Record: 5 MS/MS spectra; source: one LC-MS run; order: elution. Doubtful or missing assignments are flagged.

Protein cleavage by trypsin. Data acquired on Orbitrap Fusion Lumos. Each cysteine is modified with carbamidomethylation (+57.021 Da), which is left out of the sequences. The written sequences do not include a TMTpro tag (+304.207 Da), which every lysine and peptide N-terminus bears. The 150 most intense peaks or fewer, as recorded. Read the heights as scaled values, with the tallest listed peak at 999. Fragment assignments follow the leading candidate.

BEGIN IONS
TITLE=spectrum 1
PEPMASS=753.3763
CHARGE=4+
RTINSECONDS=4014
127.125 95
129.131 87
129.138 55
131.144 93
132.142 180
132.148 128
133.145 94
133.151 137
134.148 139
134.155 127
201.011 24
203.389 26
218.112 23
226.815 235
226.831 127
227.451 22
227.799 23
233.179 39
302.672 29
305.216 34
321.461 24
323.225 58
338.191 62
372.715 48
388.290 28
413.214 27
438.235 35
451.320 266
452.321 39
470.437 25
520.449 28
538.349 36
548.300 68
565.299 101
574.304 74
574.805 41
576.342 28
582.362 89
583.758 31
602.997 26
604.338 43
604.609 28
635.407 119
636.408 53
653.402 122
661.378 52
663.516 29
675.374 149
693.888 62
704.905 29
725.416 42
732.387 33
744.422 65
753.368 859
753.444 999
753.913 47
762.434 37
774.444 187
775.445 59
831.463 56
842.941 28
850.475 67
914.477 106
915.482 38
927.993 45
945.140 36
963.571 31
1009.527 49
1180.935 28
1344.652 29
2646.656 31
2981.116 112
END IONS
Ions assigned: 451.320 (y1), 774.444 (b5), 132.142 (reporter), 675.374 (b4), 134.148 (reporter), 133.151 (reporter), 132.148 (reporter), 134.155 (reporter), 653.402 (y3), 914.477 (y6), 127.125 (reporter), 133.145 (reporter), 131.144 (reporter), 582.362 (y2), 129.131 (reporter), 850.475 (y6-CH4SO), 775.445 (b5 M+1), 831.463 (b6), 129.138 (reporter), 604.338 (b3), 452.321 (y1 M+1), 915.482 (y6 M+1), 305.216 (intact tag), 576.342 (a3)
Likeliest peptide: NGQAVGTNTIGSSEACMLGGM(ox)AMK at M+1, very likely
Backbone bonds with an ion: 8 of 23

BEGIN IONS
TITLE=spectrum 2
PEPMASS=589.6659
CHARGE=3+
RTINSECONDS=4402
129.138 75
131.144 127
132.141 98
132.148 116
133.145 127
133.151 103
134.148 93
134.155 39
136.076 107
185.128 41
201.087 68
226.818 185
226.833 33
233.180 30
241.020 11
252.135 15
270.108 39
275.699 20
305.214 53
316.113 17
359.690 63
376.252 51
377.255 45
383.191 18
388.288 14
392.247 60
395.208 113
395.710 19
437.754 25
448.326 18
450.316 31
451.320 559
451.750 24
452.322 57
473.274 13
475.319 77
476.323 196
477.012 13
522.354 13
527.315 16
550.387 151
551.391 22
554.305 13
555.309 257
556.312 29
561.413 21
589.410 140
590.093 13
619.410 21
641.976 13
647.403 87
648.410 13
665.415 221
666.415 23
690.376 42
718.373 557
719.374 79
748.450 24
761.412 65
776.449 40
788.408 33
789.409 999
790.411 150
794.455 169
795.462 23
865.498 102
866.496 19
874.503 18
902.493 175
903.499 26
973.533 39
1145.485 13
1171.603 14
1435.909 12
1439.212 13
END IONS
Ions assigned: 789.409 (b4), 451.320 (y1), 718.373 (b3), 555.309 (b2), 665.415 (y3), 902.493 (b5), 794.455 (y4), 550.387 (y2), 790.411 (b4 M+1), 133.145 (reporter), 131.144 (reporter), 132.148 (reporter), 136.076 (imm(Y)), 133.151 (reporter), 865.498 (y5), 132.141 (reporter), 134.148 (reporter), 647.403 (y3-H2O), 719.374 (b3 M+1), 129.138 (reporter), 201.087 (int AE), 761.412 (a4), 392.247 (b1), 452.322 (y1 M+1), 305.214 (intact tag), 690.376 (a3), 185.128 (int AL), 776.449 (y4-H2O), 134.155 (reporter), 973.533 (b6), 556.312 (b2 M+1), 903.499 (b5 M+1), 795.462 (y4 M+1), 666.415 (y3 M+1), 551.391 (y2 M+1), 275.699 (y2^2+), 866.496 (y5 M+1), 874.503 (a5), 316.113 (int AES(fo)), 527.315 (a2), 648.410 (y3-H2O M+1)
Likeliest peptide: SYYALAES(fo)VK, very likely
Precursor error: +0.6 ppm
Backbone bonds with an ion: 9 of 9

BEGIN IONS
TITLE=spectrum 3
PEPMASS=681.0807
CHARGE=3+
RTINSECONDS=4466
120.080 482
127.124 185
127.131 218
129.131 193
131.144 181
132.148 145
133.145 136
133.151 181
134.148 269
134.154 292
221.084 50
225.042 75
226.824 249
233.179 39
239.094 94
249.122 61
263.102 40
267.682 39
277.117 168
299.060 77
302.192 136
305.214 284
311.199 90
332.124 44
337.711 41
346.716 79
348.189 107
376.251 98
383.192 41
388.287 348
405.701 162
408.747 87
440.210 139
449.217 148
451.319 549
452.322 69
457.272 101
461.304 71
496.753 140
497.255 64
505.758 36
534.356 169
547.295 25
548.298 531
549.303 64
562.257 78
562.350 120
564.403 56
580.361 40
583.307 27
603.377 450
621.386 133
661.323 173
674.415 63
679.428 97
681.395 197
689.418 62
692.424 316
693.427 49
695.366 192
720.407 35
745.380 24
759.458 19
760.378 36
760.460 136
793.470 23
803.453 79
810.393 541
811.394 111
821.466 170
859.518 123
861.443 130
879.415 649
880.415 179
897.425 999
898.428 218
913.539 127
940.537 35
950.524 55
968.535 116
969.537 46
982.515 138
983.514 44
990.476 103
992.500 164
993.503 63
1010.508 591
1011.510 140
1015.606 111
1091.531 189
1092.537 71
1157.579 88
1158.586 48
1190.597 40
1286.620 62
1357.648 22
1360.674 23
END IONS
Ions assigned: 451.319 (y1), 134.154 (reporter), 305.214 (intact tag), 134.148 (reporter), 127.131 (reporter), 129.131 (reporter), 127.124 (reporter), 131.144 (reporter), 133.151 (reporter), 132.148 (reporter), 133.145 (reporter), 913.539 (y5), 859.518 (b6), 1015.606 (b8), 457.272 (y5^2+), 679.428 (y3), 408.747 (y4^2+), 452.322 (y1 M+1), 689.418 (b4), 564.403 (y2)
Likeliest peptide: IAEAAVVGIPHN(deam)IK, very likely
Precursor error: -1.3 ppm
Backbone bonds with an ion: 8 of 13

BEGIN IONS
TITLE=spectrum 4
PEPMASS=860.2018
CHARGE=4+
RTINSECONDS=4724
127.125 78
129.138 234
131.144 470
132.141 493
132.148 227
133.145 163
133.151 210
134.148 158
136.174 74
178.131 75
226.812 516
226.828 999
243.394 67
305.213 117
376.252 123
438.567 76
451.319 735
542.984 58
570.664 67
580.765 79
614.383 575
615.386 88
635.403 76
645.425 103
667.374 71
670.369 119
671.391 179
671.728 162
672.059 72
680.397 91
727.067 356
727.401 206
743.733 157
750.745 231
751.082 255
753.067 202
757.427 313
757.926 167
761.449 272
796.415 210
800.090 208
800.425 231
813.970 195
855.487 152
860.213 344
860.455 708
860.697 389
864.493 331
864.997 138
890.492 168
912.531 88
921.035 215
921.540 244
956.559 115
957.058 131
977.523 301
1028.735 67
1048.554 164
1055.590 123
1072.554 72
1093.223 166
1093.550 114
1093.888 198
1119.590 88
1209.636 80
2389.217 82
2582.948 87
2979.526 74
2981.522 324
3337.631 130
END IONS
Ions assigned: 451.319 (y1), 614.383 (y2), 132.141 (reporter), 131.144 (reporter), 864.493 (b11^2+), 757.427 (b9^2+), 977.523 (y5), 761.449 (y3), 921.540 (b12^2+ M+1), 129.138 (reporter), 132.148 (reporter), 921.035 (b12^2+), 133.151 (reporter), 796.415 (b5), 813.970 (b10^2+), 890.492 (y4), 757.926 (b9^2+ M+1), 1048.554 (y6), 133.145 (reporter), 134.148 (reporter), 855.487 (b11-H2O^2+), 864.997 (b11^2+ M+1), 957.058 (b13^2+ M+1), 376.252 (b1), 305.213 (intact tag), 956.559 (b13^2+), 615.386 (y2 M+1), 1119.590 (y7), 2389.217 (b17), 127.125 (reporter), 667.374 (b4)
Likeliest peptide: AAGYELGKDITLAMDCAASEFYK at M+1, near certain
Backbone bonds with an ion: 15 of 22

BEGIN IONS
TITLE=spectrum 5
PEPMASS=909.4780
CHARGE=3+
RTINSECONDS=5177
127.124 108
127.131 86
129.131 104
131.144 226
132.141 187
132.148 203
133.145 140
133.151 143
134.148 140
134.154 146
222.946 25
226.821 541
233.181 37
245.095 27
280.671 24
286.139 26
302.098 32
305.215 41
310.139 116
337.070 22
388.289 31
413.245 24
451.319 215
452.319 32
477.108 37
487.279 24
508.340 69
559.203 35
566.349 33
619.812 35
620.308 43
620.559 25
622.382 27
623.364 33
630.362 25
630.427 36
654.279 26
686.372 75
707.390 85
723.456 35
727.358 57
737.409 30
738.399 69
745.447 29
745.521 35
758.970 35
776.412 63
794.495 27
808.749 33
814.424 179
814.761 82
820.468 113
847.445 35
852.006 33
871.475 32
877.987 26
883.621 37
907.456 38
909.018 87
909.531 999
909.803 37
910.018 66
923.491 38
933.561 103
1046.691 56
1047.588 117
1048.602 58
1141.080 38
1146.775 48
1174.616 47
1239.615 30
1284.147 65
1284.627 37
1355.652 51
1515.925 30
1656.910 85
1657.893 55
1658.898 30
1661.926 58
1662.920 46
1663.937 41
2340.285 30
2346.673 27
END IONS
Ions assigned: 131.144 (reporter), 451.319 (y1), 132.148 (reporter), 132.141 (reporter), 134.154 (reporter), 133.151 (reporter), 134.148 (reporter), 133.145 (reporter), 1047.588 (b7), 820.468 (b5), 127.124 (reporter), 129.131 (reporter), 933.561 (b6), 127.131 (reporter), 707.390 (b4), 738.399 (y4), 508.340 (y2), 727.358 (y10^2+), 620.308 (y8^2+), 305.215 (intact tag), 907.456 (y5-NH3), 623.364 (y3), 452.319 (y1 M+1), 1239.615 (y8)
Likeliest peptide: SVSELLNPETLPM(ox)AWDN(deam)GK, long shot; or SVSELLNPETLPMAW(ox)DN(deam)GK, long shot
Same sequence; the site is what is uncertain.